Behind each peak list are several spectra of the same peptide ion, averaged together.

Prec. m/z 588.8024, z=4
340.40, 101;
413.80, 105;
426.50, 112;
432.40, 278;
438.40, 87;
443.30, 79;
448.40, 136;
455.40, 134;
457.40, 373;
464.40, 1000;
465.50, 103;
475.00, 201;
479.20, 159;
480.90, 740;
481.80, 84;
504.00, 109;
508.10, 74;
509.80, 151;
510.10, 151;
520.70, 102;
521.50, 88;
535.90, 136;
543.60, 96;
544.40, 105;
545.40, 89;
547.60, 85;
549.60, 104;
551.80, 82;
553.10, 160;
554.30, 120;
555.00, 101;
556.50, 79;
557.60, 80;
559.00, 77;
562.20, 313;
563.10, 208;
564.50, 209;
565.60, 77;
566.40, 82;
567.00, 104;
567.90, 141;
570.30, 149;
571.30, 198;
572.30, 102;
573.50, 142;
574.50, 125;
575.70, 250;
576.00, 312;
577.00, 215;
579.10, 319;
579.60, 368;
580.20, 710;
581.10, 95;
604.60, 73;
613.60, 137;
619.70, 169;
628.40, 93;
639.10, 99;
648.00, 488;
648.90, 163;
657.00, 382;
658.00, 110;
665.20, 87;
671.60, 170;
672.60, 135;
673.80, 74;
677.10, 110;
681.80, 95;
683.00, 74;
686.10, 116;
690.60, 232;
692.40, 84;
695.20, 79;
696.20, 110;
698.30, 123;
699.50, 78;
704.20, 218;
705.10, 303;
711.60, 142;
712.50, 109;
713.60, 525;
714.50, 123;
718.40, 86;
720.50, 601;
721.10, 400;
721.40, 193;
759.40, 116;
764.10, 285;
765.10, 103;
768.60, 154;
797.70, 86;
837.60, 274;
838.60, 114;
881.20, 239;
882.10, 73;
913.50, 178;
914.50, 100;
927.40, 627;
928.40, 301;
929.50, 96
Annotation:
y3: 443.30
y4: 544.40
y6: 759.40
y8: 927.40
y8++: 464.40
y11++: 628.40
y13++: 720.50
y13+++: 480.90
y14++: 764.10
y15++: 837.60
y16++: 881.20
b4: 479.20
b8: 913.50
b8++: 457.40
b11++: 613.60
b12++: 657.00
b13++: 713.60
b15++: 797.70
b8 M+1: 914.50
y8 M+1: 928.40
Best hit: NKVHLSFSPSQSLPASQTHMR
Certainty: 99%
Not ruled out: nothing close
Mods: none
Intensity explained: 35%
Residues the ladder does not order: N1-H4, P9-S10, P14-A15, S16-Q17, H19-R21

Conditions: Organism(s): Rattus norvegicus. Fragmentation was done with CID. Fragment tolerance: 0.5 m/z.